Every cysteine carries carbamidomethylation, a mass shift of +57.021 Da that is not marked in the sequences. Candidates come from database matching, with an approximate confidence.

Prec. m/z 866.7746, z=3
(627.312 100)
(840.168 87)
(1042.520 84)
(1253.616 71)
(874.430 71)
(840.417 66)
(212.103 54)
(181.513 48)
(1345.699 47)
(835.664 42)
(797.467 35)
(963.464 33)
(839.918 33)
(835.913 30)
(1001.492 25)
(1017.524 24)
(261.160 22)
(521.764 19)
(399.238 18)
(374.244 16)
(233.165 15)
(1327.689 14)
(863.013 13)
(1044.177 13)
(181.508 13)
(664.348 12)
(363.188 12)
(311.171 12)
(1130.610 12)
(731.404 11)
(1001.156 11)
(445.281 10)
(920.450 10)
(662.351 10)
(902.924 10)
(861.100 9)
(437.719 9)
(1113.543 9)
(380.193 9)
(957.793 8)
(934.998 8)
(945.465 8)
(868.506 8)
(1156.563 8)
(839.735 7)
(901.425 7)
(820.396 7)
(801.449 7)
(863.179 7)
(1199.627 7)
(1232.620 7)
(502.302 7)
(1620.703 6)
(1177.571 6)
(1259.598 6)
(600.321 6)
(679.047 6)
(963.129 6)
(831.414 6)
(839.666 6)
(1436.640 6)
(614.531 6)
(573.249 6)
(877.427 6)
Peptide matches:
#1 FLLAGPTTSELSQPNPAPDWLTDK	very strong
Modifications: none
Formula: C118H180N28O38
Monoisotopic mass: 2597.3013 Da
Precursor error: +0.2 ppm
Matched intensity: 49%
Source protein: Uncharacterized protein (CHLRE_09g392282v5, A0A2K3DE97)
Observed mass: 2597.302 Da
Peak labels: 212.103 int PN | 233.165 a2 | 261.160 b2 | 363.188 y3 | 374.244 b3 | 380.193 int PNPA | 437.719 y7++ | 445.281 b4 | 502.302 b5 | 521.764 y9++ | 627.312 y11++ | 662.351 y5 | 801.449 b8 | 861.100 p-NH3+++ | 874.430 y7 | 945.465 y8 | 1017.524 b10 | 1042.520 y9 | 1130.610 b11 | 1156.563 y10 | 1199.627 b12-H2O | 1253.616 y11 | 1327.689 b13-H2O | 1345.699 b13

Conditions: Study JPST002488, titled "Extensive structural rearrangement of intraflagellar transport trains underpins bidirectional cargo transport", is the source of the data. The sample under study is from Chlamydomonas reinhardtii. Experimental condition: strain: CC-4422 (dhc1b-3, mt+); genotype: dhc1b-3 temperature-sensitive dynein-2 heavy chain mutant; material: cilia; treatment: 34 °C for 10 hours, in situ DSSO cross-linking; medium: Tris-acetate-phosphate (TAP); extract: DSSO cross-linked peptides, size exclusion chromatography fraction; fraction: SEC A4. The proteins underwent trypsin digestion. Acquisition instrument: Orbitrap Eclipse.